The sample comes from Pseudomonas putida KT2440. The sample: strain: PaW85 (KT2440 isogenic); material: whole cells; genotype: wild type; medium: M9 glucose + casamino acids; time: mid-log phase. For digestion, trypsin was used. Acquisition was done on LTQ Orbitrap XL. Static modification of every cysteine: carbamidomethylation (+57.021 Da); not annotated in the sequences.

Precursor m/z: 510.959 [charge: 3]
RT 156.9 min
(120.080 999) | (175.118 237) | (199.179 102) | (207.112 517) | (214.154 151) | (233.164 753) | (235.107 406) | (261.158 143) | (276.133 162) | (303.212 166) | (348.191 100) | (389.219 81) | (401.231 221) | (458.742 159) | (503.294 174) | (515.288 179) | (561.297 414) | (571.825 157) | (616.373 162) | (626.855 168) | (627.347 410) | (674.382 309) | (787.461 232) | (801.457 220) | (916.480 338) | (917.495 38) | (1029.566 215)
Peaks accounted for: 120.080 [immonium F], 175.118 [y(1)], 233.164 [a(2)], 261.158 [b(2)], 276.133 [internal FQ], 303.212 [y(2)], 389.219 [b(3)], 401.231 [y(7) 2+], 458.742 [y(8) 2+], 503.294 [y(4)], 515.288 [y(9) 2+], 571.825 [y(10) 2+], 616.373 [y(5)], 626.855 [y(11)-H2O 2+], 627.347 [y(11)-NH3 2+], 801.457 [y(7)], 916.480 [y(8)], 1029.566 [y(9)]
Call: LFQLLDGQLAEKR, 0.99
Chemical formula: C69H115N19O20
Monoisotopic mass: 1529.8566 Da
Matched intensity: 69%
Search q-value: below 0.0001
Protein match: Tryptophan--tRNA ligase (trpS, Q88NA1)
Taxon: Pseudomonas putida
Precursor neutral mass: 1529.855 Da
Order not shown by the fragments: L1-F2, G7-Q8, A10-E11